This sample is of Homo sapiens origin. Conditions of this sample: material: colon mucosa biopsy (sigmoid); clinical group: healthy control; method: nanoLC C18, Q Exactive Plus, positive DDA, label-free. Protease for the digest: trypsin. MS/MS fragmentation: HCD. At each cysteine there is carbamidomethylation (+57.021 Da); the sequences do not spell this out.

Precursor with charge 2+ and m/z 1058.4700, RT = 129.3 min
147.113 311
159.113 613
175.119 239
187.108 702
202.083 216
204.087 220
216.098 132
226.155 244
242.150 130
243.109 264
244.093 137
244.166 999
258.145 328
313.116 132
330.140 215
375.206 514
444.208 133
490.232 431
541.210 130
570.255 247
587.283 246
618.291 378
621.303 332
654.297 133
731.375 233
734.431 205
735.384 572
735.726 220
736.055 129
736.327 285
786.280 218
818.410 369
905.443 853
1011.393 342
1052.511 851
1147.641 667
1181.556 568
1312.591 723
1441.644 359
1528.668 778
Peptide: SVASNQSEMEFSSLQDMPK picked at isotope +1
Confidence: fairly high, 85%
Close rivals: something else (very low, 15%)
Modifications: none; Chemical formula: C87H139N23O34S2; Theoretical neutral mass: 2113.9296 Da; Intensity explained: 74%; Protein match: Cell cycle and apoptosis regulator protein 2 (CCAR2, Q8N163); Location: 675-693; Organism: Homo sapiens; Order taken from the database: S1-V2, S4-Q6
Fragment assignments: 147.113 -> y1 | 244.166 -> y2 | 375.206 -> y3 | 490.232 -> y4 | 618.291 -> y5 | 731.375 -> y6 | 818.410 -> y7 | 905.443 -> y8 | 1052.511 -> y9 | 1181.556 -> y10 | 1312.591 -> y11 | 1441.644 -> y12 | 1528.668 -> y13 | 187.108 -> b2 | 258.145 -> b3 | 587.283 -> b6 | 226.155 -> y2-H2O | 570.255 -> b6-NH3 | 159.113 -> a2 | 202.083 -> internal-SN | 216.098 -> internal-QS | 242.150 -> internal-LQ | 243.109 -> internal-NQ | 244.093 -> internal-QD | 330.140 -> internal-SNQ | 444.208 -> internal-SLQD